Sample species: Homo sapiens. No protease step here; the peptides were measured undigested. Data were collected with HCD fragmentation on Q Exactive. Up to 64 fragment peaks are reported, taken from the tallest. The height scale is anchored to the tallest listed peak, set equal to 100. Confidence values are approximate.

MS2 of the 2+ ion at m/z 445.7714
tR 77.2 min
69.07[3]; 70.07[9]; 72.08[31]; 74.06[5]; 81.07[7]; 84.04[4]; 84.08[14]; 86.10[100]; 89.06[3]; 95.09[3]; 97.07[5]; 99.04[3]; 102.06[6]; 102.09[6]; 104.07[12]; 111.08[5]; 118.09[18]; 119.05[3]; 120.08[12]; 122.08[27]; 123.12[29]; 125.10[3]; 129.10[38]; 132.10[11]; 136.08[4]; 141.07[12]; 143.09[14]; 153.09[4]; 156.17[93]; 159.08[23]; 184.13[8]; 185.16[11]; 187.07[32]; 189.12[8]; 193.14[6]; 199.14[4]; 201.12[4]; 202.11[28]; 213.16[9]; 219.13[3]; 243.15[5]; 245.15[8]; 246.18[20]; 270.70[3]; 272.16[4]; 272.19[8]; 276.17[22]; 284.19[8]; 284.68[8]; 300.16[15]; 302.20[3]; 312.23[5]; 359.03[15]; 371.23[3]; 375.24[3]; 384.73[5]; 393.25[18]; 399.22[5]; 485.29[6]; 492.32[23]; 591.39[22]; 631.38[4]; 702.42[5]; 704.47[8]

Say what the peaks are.
118.09 -> y1 +V | 246.18 -> y2 +K | 393.25 -> y3 +F | 492.32 -> y4 +V | 591.39 -> y5 +V | 704.47 -> y6 +I | 187.07 -> b2 +GE | 300.16 -> b3 +I | 399.22 -> b4 +V | 375.24 -> y3-H2O | 159.08 -> a2 | 272.16 -> a3 | 371.23 -> a4 | 312.23 -> internal IVV | 72.08 -> imm V | 84.04 -> imm E-H2O | 84.08 -> imm K-NH3 | 86.10 -> imm L/I | 102.06 -> imm E | 120.08 -> imm F

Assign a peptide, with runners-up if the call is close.
GEIVVFKV (99%)

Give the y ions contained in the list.
y1, y2, y3, y4, y5 and y6.